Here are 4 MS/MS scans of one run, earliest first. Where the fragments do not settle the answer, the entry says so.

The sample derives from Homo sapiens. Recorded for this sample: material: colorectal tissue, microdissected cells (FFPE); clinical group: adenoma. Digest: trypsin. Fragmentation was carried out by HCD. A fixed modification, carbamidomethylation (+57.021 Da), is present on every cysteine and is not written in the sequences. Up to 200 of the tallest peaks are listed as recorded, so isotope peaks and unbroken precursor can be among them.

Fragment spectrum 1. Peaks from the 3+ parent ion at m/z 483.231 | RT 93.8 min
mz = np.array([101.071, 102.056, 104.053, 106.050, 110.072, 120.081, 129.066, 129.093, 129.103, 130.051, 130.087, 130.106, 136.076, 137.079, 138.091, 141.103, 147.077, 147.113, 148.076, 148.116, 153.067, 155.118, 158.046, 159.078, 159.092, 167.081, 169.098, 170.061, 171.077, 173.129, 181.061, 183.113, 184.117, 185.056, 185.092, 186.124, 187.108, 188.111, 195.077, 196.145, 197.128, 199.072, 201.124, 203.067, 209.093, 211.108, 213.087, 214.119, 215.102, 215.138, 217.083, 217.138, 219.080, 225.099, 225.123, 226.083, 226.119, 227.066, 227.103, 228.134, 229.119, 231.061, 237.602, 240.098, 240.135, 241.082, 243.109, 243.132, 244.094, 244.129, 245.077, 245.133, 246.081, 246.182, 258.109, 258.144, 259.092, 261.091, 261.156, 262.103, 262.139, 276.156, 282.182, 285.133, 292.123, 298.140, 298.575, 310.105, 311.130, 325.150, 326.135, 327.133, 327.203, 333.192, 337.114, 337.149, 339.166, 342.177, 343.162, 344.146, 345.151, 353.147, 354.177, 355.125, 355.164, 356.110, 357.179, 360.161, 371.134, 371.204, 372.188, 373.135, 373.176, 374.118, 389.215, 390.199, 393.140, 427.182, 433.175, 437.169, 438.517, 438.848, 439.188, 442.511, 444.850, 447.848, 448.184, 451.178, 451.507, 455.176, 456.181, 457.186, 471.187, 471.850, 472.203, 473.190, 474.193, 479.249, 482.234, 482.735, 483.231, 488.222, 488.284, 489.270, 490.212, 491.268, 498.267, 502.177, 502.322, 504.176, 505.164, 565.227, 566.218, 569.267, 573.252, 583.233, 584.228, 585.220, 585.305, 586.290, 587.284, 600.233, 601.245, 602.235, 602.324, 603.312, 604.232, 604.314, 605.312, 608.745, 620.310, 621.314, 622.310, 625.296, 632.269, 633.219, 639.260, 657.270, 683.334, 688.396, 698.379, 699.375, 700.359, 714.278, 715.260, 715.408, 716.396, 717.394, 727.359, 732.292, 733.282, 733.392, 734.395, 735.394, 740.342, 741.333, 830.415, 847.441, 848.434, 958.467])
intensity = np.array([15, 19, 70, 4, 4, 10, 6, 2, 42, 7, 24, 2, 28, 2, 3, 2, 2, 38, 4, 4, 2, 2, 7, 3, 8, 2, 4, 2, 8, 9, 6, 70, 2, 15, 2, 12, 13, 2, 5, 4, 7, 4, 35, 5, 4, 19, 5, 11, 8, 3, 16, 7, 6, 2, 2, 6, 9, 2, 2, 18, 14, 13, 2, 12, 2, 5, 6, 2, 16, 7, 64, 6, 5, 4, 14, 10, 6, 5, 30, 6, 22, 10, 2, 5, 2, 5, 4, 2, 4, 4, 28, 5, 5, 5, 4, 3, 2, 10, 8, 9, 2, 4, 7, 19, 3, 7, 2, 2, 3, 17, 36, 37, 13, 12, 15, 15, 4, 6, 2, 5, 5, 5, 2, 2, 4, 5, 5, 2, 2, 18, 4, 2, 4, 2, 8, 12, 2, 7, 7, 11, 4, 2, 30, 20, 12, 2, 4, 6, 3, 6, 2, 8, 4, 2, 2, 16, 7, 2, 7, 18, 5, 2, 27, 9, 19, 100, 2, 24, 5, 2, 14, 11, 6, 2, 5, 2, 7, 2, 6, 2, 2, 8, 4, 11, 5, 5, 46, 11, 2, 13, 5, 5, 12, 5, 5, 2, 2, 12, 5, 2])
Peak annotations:
147.11 → y1 +K
262.14 → y2 +N(+0.98)
390.20 → y3 +Q
489.27 → y4 +V
603.31 → y5 +N
716.40 → y6 +L
847.44 → y7 +M
229.12 → b2 +EV
344.15 → b3 +D
473.19 → b4 +E
601.25 → b5 +Q
732.29 → b6 +M
129.10 → y1-H2O
130.09 → y1-NH3
244.13 → y2-H2O
372.19 → y3-H2O
373.18 → y3-NH3
586.29 → y5-NH3
699.38 → y6-NH3
830.42 → y7-NH3
958.47 → y8-NH3
211.11 → b2-H2O
326.14 → b3-H2O
455.18 → b4-H2O
583.23 → b5-H2O
584.23 → b5-NH3
714.28 → b6-H2O
715.26 → b6-NH3
102.06 → a1
201.12 → a2
573.25 → a5
483.23 → precursor+++
186.12 → internal-NV-CO
187.11 → internal-VD-CO
214.12 → internal-NV
215.10 → internal-VD
217.08 → internal-DE-CO
217.14 → internal-ML-CO
227.07 → internal-DE-H2O
228.13 → internal-LN
240.10 → internal-EQ-H2O
244.09 → internal-QN(+0.98)
245.08 → internal-DE
245.13 → internal-ML
258.11 → internal-EQ
327.20 → internal-LNV
342.18 → internal-NVQ
343.16 → internal-VQN(+0.98)
355.13 → internal-DEQ-H2O
373.14 → internal-DEQ
472.20 → internal-VDEQ
504.18 → internal-DEQM
101.07 → Imm-Q
104.05 → Imm-M
130.11 → y1-H2O 13C
148.12 → y1 13C
188.11 → internal-VD-CO 13C
246.08 → internal-DE 13C
345.15 → b3 13C
456.18 → b4-H2O 13C
457.19 → b4-H2O 13C2
474.19 → b4 13C
604.31 → y5 13C
605.31 → y5 13C2
717.39 → y6 13C
Peptide call: EVDEQMLNVQN(+0.98)K
Confidence in the match: about even, 45%
Competing matches: EVDEQMLN(+0.98)VQNK (less likely, 25%); EVDEQMLNVQ(+0.98)NK (less likely, 25%)
The peaks do not settle the modification site.
Measured neutral mass: 1446.671 Da

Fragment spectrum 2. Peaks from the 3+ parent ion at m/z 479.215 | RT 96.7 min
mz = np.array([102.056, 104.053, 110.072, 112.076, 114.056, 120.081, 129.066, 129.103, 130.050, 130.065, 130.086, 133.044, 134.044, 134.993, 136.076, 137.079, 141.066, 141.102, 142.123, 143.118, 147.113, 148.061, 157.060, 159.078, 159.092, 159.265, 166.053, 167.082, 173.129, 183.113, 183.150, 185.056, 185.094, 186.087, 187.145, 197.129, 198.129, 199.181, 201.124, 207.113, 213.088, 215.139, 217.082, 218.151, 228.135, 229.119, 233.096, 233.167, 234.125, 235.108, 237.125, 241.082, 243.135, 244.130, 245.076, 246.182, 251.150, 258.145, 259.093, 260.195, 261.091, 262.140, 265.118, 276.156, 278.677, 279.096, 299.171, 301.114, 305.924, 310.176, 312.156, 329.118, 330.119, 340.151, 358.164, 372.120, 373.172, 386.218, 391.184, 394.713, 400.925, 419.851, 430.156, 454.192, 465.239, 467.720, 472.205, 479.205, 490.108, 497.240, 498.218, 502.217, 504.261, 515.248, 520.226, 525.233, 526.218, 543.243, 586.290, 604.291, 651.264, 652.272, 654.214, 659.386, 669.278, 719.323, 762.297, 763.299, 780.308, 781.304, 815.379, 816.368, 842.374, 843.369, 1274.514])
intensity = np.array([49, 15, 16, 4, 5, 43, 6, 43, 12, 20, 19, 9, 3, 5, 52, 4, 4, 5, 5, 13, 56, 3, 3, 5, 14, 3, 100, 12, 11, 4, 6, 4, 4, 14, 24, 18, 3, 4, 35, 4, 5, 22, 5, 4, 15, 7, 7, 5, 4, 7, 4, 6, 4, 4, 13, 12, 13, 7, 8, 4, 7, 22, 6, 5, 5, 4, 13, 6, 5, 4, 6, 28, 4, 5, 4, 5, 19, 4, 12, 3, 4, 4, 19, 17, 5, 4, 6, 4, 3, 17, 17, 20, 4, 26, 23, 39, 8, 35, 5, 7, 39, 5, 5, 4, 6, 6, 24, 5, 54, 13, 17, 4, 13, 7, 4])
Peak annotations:
147.11 → y1 +K
262.14 → y2 +D
391.18 → y3 +E
520.23 → y4 +E
651.26 → y5 +M
780.31 → y6 +E
245.08 → b2 +ED
358.16 → b3 +I
472.21 → b4 +N
543.24 → b5 +A
129.10 → y1-H2O
130.09 → y1-NH3
244.13 → y2-H2O
373.17 → y3-H2O
502.22 → y4-H2O
762.30 → y6-H2O
340.15 → b3-H2O
454.19 → b4-H2O
525.23 → b5-H2O
526.22 → b5-NH3
102.06 → a1
217.08 → a2
515.25 → a5
299.17 → internal-INA
104.05 → Imm-M
652.27 → y5 13C
763.30 → y6-H2O 13C
781.30 → y6 13C
Peptide call: EDINAIEMEEDK
Confidence in the match: almost certain, 99%
Competing matches: none close
Formula: C58H94N14O26S
Theoretical neutral mass: 1434.6184 Da
Backbone bonds with an ion: 10 of 11
Measured neutral mass: 1434.623 Da

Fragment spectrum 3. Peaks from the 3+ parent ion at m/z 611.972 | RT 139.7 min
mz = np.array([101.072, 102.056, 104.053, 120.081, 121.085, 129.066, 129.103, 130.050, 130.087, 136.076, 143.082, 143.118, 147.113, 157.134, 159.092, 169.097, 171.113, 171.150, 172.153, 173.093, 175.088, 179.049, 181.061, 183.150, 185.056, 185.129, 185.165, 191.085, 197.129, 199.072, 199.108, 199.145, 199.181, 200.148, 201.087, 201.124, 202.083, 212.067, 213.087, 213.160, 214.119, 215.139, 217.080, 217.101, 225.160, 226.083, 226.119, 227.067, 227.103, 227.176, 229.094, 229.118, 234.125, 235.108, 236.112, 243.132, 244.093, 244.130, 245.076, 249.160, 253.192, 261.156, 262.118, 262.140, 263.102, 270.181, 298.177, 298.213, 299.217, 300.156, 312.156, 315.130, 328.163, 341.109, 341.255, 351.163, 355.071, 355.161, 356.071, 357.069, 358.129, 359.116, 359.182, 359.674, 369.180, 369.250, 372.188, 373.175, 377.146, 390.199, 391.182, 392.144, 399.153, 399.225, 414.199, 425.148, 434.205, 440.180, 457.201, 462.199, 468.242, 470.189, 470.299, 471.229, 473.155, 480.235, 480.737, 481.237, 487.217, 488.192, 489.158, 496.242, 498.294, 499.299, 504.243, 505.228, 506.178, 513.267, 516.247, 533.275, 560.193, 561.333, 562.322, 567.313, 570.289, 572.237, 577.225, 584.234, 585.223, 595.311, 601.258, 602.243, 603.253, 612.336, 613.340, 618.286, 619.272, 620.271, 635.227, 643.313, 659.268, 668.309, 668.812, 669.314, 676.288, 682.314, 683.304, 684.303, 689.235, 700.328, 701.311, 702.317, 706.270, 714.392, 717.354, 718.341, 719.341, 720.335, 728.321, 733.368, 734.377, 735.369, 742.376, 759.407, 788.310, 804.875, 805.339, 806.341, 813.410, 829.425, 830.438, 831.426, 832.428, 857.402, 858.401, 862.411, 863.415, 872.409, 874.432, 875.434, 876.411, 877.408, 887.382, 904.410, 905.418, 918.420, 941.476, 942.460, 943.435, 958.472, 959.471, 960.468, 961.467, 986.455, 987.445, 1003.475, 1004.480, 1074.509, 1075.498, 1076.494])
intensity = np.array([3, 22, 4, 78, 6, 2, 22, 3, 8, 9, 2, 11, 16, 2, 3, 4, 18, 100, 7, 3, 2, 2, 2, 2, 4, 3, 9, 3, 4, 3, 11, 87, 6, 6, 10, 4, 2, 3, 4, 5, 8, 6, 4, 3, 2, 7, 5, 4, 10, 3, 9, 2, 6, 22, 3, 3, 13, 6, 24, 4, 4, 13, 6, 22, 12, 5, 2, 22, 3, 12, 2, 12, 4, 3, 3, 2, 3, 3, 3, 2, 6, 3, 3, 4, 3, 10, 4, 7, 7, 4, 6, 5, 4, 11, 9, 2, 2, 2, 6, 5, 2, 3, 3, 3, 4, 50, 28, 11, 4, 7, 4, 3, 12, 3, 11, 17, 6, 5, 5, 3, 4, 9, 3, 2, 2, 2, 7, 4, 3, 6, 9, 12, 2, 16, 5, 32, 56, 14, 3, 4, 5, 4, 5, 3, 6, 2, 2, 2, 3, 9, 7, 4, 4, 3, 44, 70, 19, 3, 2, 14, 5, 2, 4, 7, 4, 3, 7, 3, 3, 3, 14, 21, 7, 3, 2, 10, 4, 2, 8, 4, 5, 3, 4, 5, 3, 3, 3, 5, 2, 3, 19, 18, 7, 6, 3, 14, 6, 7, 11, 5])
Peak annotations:
147.11 → y1 +K
261.16 → y2 +N
390.20 → y3 +E
505.23 → y4 +N(+0.98)
619.27 → y5 +N
718.34 → y6 +V
359.67 → y6++
831.43 → y7 +I
1075.50 → y9 +DE
668.81 → y11++ +NF
199.15 → b2 +VV
298.21 → b3 +V
369.25 → b4 +A
498.29 → b5 +E
759.41 → b7 +NF
874.43 → b8 +D
1003.48 → b9 +E
129.10 → y1-H2O
130.09 → y1-NH3
244.13 → y2-NH3
372.19 → y3-H2O
373.18 → y3-NH3
487.22 → y4-H2O
601.26 → y5-H2O
602.24 → y5-NH3
700.33 → y6-H2O
701.31 → y6-NH3
351.16 → y6-NH3++
813.41 → y7-H2O
942.46 → y8-H2O
943.44 → y8-NH3
595.31 → b6-NH3
742.38 → b7-NH3
857.40 → b8-NH3
986.46 → b9-NH3
171.15 → a2
341.26 → a4
470.30 → a5
143.12 → internal-VA-CO
171.11 → internal-VA
173.09 → internal-AE-CO
185.17 → internal-IV-CO
201.09 → internal-AE
213.16 → internal-IV
214.12 → internal-VN
217.08 → internal-DE-CO
226.08 → internal-EN-H2O
227.07 → internal-DE-H2O
234.13 → internal-NF-CO
235.11 → internal-FD-CO
244.09 → internal-EN
245.08 → internal-DE
262.12 → internal-NF
263.10 → internal-FD
270.18 → internal-VVA
300.16 → internal-VAE
315.13 → internal-AEN
377.15 → internal-NFD
392.14 → internal-FDE
399.23 → internal-VVAE
414.20 → internal-VAEN
462.20 → internal-AENF
102.06 → Imm-E
120.08 → Imm-F
121.09 → Imm-F 13C
172.15 → a2 13C
200.15 → b2 13C
236.11 → internal-FD-CO 13C
299.22 → b3 13C
499.30 → b5 13C
620.27 → y5 13C
669.31 → y11++ 13C
702.32 → y6-NH3 13C
719.34 → y6 13C
832.43 → y7 13C
858.40 → b8-NH3 13C
875.43 → b8 13C
1004.48 → b9 13C
1076.49 → y9 13C
Peptide call: VVVAENFDEIVNN(+0.98)ENK
Confidence in the match: about even, 60%
Competing matches: VVVAENFDEIVN(+0.98)NENK (less likely, 20%); VVVAENFDEIVNNEN(+0.98)K (less likely, 15%)
The peaks do not settle the modification site.
Measured neutral mass: 1832.894 Da

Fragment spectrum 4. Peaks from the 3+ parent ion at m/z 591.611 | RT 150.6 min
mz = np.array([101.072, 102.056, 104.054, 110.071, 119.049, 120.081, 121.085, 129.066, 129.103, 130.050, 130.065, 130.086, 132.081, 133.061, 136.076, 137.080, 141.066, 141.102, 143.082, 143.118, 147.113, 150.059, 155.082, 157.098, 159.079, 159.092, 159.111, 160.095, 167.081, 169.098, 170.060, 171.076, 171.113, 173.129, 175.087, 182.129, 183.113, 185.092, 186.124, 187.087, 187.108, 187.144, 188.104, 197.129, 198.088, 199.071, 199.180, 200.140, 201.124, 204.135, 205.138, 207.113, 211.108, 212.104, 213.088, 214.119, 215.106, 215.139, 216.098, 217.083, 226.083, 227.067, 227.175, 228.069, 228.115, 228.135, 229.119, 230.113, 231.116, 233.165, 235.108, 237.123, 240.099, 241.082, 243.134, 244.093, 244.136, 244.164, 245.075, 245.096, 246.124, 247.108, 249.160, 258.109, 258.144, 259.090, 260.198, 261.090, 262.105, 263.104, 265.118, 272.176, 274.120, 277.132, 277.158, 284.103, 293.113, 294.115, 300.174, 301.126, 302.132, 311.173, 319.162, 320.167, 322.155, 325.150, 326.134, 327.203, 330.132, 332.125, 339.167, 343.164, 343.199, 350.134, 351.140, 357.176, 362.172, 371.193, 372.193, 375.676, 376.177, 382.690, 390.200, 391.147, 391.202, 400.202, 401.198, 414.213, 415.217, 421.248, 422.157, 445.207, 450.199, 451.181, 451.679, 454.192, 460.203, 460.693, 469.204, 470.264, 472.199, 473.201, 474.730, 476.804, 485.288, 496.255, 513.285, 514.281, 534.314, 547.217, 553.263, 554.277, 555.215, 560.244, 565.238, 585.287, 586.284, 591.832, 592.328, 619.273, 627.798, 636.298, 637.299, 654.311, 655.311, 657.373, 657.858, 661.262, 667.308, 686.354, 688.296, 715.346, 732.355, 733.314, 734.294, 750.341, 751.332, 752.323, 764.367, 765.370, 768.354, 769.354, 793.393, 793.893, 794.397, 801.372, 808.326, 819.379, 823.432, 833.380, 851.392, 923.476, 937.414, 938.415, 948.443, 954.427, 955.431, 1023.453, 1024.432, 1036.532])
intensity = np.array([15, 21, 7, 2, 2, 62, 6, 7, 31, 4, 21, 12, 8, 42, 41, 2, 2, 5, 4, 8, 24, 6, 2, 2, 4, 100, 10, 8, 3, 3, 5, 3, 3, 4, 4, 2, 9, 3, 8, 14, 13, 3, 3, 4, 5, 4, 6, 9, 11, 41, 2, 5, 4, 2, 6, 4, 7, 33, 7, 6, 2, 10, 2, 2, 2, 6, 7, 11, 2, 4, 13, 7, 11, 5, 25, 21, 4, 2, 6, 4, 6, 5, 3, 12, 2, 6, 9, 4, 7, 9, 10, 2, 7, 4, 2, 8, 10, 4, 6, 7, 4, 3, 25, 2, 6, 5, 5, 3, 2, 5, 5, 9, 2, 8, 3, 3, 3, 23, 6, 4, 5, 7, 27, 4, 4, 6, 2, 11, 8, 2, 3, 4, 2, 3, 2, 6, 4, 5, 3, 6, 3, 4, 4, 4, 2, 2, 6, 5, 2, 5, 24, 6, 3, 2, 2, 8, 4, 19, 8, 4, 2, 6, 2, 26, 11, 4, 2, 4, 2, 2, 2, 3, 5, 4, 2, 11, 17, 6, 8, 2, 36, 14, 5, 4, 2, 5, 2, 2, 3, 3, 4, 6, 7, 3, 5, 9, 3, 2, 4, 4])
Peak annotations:
147.11 → y1 +K
204.14 → y2 +G
319.16 → y3 +D
390.20 → y4 +A
553.26 → y5 +Y
277.13 → y5++
654.31 → y6 +T
768.35 → y7 +N
954.43 → y8 +W
243.13 → b2 +IE
371.19 → b3 +Q
470.26 → b4 +V
585.29 → b5 +D
732.36 → b6 +F
129.10 → y1-H2O
130.09 → y1-NH3
186.12 → y2-H2O
187.11 → y2-NH3
636.30 → y6-H2O
750.34 → y7-H2O
751.33 → y7-NH3
375.68 → y7-H2O++
937.41 → y8-NH3
469.20 → y8-NH3++
1023.45 → y9-H2O
1024.43 → y9-NH3
215.14 → a2
343.20 → a3
188.10 → internal-NT-CO
198.09 → internal-NT-H2O
200.14 → internal-QV-CO
207.11 → internal-FS-CO
216.10 → internal-NT
228.14 → internal-QV
230.11 → internal-EQ-CO
235.11 → internal-FS
237.12 → internal-TY-CO
240.10 → internal-EQ-H2O
244.09 → internal-ADG
246.12 → internal-SW-CO
247.11 → internal-TY-H2O
258.11 → internal-EQ
263.10 → internal-DF
265.12 → internal-TY
274.12 → internal-SW
332.13 → internal-DFS-H2O
339.17 → internal-EQV-H2O
343.16 → internal-QVD
350.13 → internal-DFS
357.18 → internal-EQV
362.17 → internal-VDF
450.20 → internal-NTYA
451.18 → internal-TYAD
565.24 → internal-WNTY
101.07 → Imm-Q
102.06 → Imm-E
120.08 → Imm-F
136.08 → Imm-Y
159.09 → Imm-W
121.09 → Imm-F 13C
137.08 → Imm-Y 13C
160.10 → Imm-W 13C
205.14 → y2 13C
231.12 → internal-EQ-CO 13C
244.14 → b2 13C
320.17 → y3 13C
351.14 → internal-DFS 13C
372.19 → b3 13C
391.20 → y4 13C
637.30 → y6-H2O 13C
655.31 → y6 13C
769.35 → y7 13C
938.42 → y8-NH3 13C
955.43 → y8 13C
Peptide call: IEQVDFSWNTYADGK
Confidence in the match: almost certain, 99%
Competing matches: none close
Formula: C80H113N19O27
Theoretical neutral mass: 1771.8053 Da
Backbone bonds with an ion: 13 of 14
Measured neutral mass: 1771.811 Da